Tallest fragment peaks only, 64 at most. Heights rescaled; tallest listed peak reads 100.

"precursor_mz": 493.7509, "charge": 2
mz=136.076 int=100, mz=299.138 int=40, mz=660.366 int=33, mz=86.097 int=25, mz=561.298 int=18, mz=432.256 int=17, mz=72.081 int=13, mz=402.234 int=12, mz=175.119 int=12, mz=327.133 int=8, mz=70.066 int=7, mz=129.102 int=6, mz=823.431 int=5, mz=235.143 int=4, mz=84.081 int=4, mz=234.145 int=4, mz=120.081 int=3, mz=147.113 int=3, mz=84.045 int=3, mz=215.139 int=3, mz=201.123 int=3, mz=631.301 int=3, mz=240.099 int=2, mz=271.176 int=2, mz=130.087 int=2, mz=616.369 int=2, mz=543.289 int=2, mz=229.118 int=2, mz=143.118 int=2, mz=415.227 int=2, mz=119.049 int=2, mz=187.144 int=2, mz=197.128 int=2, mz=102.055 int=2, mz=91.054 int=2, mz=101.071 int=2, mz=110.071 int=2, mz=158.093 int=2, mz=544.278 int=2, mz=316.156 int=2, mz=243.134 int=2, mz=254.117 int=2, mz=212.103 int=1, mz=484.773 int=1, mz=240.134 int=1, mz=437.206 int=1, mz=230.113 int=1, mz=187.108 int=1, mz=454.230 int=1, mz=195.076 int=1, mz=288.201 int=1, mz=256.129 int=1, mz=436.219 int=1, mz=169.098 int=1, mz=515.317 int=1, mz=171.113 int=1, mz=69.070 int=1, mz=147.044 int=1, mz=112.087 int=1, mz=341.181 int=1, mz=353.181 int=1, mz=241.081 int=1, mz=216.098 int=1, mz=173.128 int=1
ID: YYVEGSIR 99%
Mods: none | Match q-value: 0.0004 | Measured neutral mass: 985.487 Da | Residues whose order the peaks leave open: G5-S6
Ion assignments: 136.076 [imm. Y], 299.138 [a2], 660.366 [y6], 86.097 [imm. L/I], 561.298 [y5], 432.256 [y4], 72.081 [imm. V], 175.119 [y1], 327.133 [b2], 823.431 [y7], 84.045 [imm. E-H2O], 201.123 [internal-SI], 271.176 [y2-NH3], 543.289 [y5-H2O], 229.118 [internal-VE], 415.227 [y4-NH3], 102.055 [imm. E], 158.093 [y1-NH3], 544.278 [y5-NH3], 288.201 [y2], 112.087 [imm. R-NH3], 173.128 [internal-SI-CO]

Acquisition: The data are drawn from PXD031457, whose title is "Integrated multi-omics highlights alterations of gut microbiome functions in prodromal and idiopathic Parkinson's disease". Recorded for this sample: organism: human gut metagenome; material: feces. The digesting enzyme was trypsin. Instrument = Q Exactive HF.